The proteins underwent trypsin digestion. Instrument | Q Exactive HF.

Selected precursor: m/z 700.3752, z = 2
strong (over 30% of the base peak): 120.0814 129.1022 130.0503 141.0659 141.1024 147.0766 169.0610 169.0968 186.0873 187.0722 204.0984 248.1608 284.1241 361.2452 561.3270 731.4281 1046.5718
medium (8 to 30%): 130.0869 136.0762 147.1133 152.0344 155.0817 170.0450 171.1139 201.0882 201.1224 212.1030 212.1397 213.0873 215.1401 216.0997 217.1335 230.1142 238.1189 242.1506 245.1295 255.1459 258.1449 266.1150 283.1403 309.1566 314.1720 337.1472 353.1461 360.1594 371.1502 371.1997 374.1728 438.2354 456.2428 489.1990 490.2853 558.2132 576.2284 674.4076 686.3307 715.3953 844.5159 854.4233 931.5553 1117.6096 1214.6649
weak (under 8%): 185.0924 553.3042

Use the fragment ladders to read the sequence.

With m/z 700.3752 and charge 2+, the precursor has a neutral mass of 1398.736 Da.

Starting from water plus a proton (19.018), the y series reads from the C-terminus:
y1 147.1133: +128.0955 = K
y2 248.1608: +101.0475 = T
y3 361.2452: +113.0844 = L/I
y4 490.2853: +129.0401 = E
y5 561.3270: +71.0417 = A
y6 674.4076: +113.0806 = L/I
y7 731.4281: +57.0205 = G
y8 844.5159: +113.0878 = L/I
y9 931.5553: +87.0394 = S
y10 1046.5718: +115.0165 = D
y11 1117.6096: +71.0378 = A
y12 1214.6649: +97.0553 = P
From the end of the y ladder to the whole peptide (MH+): 185.08 = a gap that fits A + N, or G + Q (order open)

b series, read from the N-terminus, starting from a proton (1.007):
b2 186.0873: +185.0800 = a gap that fits A + N, or G + Q (order open)
b3 283.1403: +97.0530 = P

So far the sequence reads <185.0800>PADSLGLAELTK, with masses in place of the unread parts. I and L are not distinguished.

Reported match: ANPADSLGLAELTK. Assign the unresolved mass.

185.0800 Da is AN, whose residues add up to 185.080.
Its calculated mass is 1398.735 Da, and the precursor gives 1398.736.

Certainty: 99%
What each peak is:
- y1-18, 129.1022
- y1-17, 130.0869
- y1, 147.1133
- b2-17, 169.0610
- b2, 186.0873
- internal GLA, 242.1506
- y2, 248.1608
- a3, 255.1459
- internal SLG, 258.1449
- b3-17, 266.1150
- b3, 283.1403
- internal PAD, 284.1241
- internal LAE, 314.1720
- b4-17, 337.1472
- y3, 361.2452
- y4, 490.2853
- y5, 561.3270
- y6, 674.4076
- y7, 731.4281
- y8, 844.5159
- y9, 931.5553
- y10, 1046.5718
- y11, 1117.6096
- y12, 1214.6649